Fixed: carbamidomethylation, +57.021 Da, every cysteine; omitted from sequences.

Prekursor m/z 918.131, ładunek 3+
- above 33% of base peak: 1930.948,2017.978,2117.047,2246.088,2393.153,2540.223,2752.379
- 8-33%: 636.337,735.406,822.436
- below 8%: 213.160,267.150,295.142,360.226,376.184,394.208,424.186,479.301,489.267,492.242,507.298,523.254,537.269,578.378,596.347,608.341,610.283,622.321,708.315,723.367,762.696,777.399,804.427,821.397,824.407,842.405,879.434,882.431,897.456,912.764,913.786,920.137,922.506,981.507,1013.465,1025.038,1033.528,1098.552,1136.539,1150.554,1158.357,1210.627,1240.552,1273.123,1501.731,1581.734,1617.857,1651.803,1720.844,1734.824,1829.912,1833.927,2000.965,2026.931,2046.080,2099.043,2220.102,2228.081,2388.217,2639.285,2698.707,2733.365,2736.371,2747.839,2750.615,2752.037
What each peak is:
* 213.160 = b2
* 267.150 = internal FF-CO
* 295.142 = internal FF
* 360.226 = b3
* 376.184 = internal FEV
* 394.208 = internal VFF
* 424.186 = internal FFE
* 479.301 = a4
* 492.242 = y4
* 507.298 = b4
* 523.254 = internal VFFE
* 608.341 = a5
* 636.337 = b5
* 708.315 = y6
* 735.406 = b6
* 804.427 = b7-H2O
* 821.397 = y7
* 822.436 = b7
* 824.407 = y14 2+
* 1136.539 = y10
* 1734.824 = y15
* 1930.948 = y17
* 2000.965 = y18-NH3
* 2017.978 = y18
* 2099.043 = y19-H2O
* 2117.047 = y19
* 2228.081 = y20-H2O
* 2246.088 = y20
* 2393.153 = y21
* 2540.223 = y22
* 2639.285 = y23
* 2752.379 = parent
Putative peptide: LVFFEVSPVSFHQVSEVLSEETSR
Estimated confidence: 99%
Could also be: none close
PTMs: none; Cleavages seen: 13 of 23; Source protein: Prolyl 3-hydroxylase OGFOD1 (Ogfod1, Q3U0K8); Protein's organism: Mus musculus; Stretches of unproven order: P8-V9, F11-V14, S15-V17, S19-E20, E21-R24

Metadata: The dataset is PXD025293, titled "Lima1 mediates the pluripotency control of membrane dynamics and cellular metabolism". The sample comes from Mus musculus. The sample: treatment: proximity-dependent biotinylation of Lima1 interactors; extract: anti-biotin antibody enrichment of biotinylated peptides. Proteolysis was carried out with trypsin. Acquired on timsTOF Pro. Note that fragments of known charge are reported as if singly charged.